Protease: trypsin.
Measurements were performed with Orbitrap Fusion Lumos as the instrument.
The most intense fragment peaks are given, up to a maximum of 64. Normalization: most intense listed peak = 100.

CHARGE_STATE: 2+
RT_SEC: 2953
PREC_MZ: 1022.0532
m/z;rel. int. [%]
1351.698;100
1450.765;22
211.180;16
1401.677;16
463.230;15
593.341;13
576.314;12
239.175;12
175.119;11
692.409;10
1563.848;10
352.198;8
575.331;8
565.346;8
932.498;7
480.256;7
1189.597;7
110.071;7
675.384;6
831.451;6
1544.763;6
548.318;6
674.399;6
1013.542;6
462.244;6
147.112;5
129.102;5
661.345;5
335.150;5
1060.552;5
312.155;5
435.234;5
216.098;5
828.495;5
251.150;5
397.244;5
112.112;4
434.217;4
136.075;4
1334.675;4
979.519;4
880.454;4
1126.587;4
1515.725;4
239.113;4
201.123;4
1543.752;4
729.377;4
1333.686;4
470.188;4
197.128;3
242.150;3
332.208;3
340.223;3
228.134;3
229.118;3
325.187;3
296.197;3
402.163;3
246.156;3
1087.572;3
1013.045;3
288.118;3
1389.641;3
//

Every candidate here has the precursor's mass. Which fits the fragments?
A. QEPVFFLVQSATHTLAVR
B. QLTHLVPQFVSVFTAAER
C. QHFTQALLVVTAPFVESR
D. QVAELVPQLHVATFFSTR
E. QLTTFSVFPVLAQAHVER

Which one? B, QLTHLVPQFVSVFTAAER.

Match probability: 99%
Annotated peaks:
  175.119 y1
  880.454 y8
  979.519 y9
  1126.587 y10
  1351.698 y12
  1450.765 y13
  1563.848 y14
  242.150 b2
  480.256 b4
  593.341 b5
  692.409 b6
  675.384 b12++
  1333.686 y12-H2O
  1334.675 y12-NH3
  325.187 b3-H2O
  462.244 b4-H2O
  463.230 b4-NH3
  575.331 b5-H2O
  576.314 b5-NH3
  674.399 b6-H2O
  565.346 a5
  1013.045 prec-H2O++
  1013.542 prec-NH3++
  197.128 int. VP
  239.113 int. TH
  251.150 int. HL
  352.198 int. LTH
  110.071 imm H